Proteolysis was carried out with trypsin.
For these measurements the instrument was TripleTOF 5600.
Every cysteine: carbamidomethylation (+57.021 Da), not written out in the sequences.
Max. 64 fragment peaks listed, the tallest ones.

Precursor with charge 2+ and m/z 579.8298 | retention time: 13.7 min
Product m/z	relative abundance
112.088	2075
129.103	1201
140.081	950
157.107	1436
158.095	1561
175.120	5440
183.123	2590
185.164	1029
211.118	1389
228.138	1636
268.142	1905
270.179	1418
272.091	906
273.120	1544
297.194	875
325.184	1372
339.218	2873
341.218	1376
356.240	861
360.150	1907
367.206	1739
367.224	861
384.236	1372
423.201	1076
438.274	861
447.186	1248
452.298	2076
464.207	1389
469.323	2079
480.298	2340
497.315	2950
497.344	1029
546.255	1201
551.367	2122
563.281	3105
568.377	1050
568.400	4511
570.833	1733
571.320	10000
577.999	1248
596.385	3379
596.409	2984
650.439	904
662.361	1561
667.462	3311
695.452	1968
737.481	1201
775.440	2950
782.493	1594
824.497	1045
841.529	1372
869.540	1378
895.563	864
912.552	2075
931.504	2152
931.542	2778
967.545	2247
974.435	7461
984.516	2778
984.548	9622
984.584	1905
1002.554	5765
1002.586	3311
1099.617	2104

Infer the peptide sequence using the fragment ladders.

At charge 2+, a precursor m/z of 579.8298 gives a neutral mass of 1157.645 Da.

y ladder as read from the C-terminus, with water plus a proton (19.018) as the base:
y1 175.120: +156.102 = R
y ion 464.207: +289.087 = a gap that could be C(+57.02) + E
y ion 563.281: +99.074 = V
y ion 662.361: +99.080 = V
y ion 775.440: +113.079 = L/I
y ion 1002.554: +227.114 = a gap that could be L/I + N, or Q + V
From the final y ion to the whole peptide (MH+): 156.10 = R

The b series is read from the N-terminus and starts from a proton (1.007):
b2 228.138: +227.131 = a gap that could be A + R, or L/I + N, or Q + V
b ion 384.236: +156.098 = a gap that could be R, or G + V
b ion 497.315: +113.079 = L/I
b ion 596.385: +99.070 = V
b ion 695.452: +99.067 = V
b ion 782.493: +87.041 = S
b ion 869.540: +87.047 = S
b ion 984.548: +115.008 = D
Whole peptide (MH+, less water) minus the last b ion: 156.09 = R

From b 228.138, y 1002.554 and the neutral mass: 71.03 = A

What the steps support is RA[156.098]LVVSSDR; they leave the rest open. I and L are not distinguished.

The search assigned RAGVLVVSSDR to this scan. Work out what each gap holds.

156.098 = GV (calculated 156.090)
The whole peptide comes to 1157.652 Da, against 1157.645 measured.

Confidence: secure
Peak labels: precursor-NH3++ (571.320), b10 (984.548), y10 (1002.554), y1 (175.120), a6 (568.400), b6 (596.385), a7 (667.462), y5 (563.281), b5 (497.315), y7 (775.440), b7-H2O++ (339.218), b5-NH3 (480.298), b10-NH3 (967.545), y9 (931.504), a5 (469.323), imm(R-NH3) (112.088), b7 (695.452), y3-NH3 (360.150), b3-NH3 (268.142), b4-NH3 (367.206), precursor-H2O++ (570.833), b2 (228.138), b8 (782.493), y1-NH3 (158.095), y6 (662.361), y2-NH3 (273.120), y1-H2O (157.107), int GVL (270.179), b2-NH3 (211.118), y4 (464.207), b9 (869.540), int AGVL (341.218), b4 (384.236), a9 (841.529), y4-NH3 (447.186), y5-NH3 (546.255), a4 (356.240)